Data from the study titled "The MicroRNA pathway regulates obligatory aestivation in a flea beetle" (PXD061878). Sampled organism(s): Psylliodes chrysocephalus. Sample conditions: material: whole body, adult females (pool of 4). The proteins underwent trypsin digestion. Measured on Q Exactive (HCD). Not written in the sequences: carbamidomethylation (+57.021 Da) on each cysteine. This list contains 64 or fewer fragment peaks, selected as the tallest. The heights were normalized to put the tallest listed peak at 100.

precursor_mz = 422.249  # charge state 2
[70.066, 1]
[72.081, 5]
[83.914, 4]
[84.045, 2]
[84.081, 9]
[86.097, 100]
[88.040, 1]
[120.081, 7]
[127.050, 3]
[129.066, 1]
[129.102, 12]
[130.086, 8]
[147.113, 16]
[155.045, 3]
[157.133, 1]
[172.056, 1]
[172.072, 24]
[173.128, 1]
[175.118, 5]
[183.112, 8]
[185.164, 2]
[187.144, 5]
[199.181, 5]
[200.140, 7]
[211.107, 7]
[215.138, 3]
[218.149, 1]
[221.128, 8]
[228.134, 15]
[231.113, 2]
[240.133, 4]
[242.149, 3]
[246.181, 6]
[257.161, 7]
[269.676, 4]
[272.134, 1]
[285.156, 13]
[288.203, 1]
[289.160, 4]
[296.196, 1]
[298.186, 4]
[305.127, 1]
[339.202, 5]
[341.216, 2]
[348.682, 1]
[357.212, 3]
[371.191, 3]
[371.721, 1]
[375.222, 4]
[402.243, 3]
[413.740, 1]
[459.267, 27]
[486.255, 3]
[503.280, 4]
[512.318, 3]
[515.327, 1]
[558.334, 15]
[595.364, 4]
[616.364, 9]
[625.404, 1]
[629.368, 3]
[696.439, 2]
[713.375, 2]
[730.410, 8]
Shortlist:
- LNLQEVK: 0.98
PTMs: none
Calculated monoisotopic mass: 842.4862 Da
Bonds covered: 6 of 6
Annotation: imm. L/I at 86.097, y1 at 147.113, b2 at 228.134, y1-H2O at 129.102, imm. K-NH3 at 84.081, y5 at 616.364, y1-NH3 at 130.086, y6 at 730.410, b2-NH3 at 211.107, a2 at 200.140, y2 at 246.181, imm. V at 72.081, y3 at 375.222, y4 at 503.280, y4-NH3 at 486.255, y3-H2O at 357.212, internal-LQ at 242.149, internal-LQE at 371.191, imm. E-H2O at 84.045, y6-NH3 at 713.375, b3 at 341.216, p-NH3(2+) at 413.740